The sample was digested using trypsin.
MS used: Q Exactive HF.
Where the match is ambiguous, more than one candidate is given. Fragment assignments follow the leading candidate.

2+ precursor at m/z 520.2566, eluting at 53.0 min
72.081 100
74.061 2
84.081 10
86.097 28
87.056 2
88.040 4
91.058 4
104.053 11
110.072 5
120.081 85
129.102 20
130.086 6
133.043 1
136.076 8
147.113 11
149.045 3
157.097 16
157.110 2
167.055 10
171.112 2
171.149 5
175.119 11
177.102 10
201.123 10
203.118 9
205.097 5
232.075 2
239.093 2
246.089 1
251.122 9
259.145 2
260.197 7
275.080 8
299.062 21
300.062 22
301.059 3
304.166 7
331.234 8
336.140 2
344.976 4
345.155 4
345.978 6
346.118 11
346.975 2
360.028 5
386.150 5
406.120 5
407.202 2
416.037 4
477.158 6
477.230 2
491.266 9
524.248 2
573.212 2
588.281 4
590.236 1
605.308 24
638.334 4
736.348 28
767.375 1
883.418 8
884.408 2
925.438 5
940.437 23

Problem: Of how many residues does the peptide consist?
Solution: 9 residues.

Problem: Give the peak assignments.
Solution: 147.113: y(1) +K | 260.197: y(2) +L | 331.234: y(3) +A | 491.266: y(4) +C(cam) | 605.308: y(5) +N | 736.348: y(6) +M | 883.418: y(7) +F | 940.437: y(8) +G | 157.097: b(2) +VG | 304.166: b(3) +F | 130.086: y(1)-NH3 | 588.281: y(5)-NH3 | 129.102: a(2) | 177.102: int GF-CO | 205.097: int GF | 232.075: int C(cam)A | 246.089: int MN | 275.080: int NC(cam) | 336.140: int GFM | 346.118: int NC(cam)A | 406.120: int MNC(cam) | 477.158: int MNC(cam)A | 72.081: imm V | 84.081: imm K-NH3 | 86.097: imm L/I | 87.056: imm N | 104.053: imm M | 120.081: imm F | 133.043: imm C(cam)

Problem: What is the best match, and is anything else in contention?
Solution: VGFMNC(cam)ALK
Reliability: almost certain

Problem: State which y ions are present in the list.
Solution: y1, y2, y3, y4, y5, y6, y7 and y8.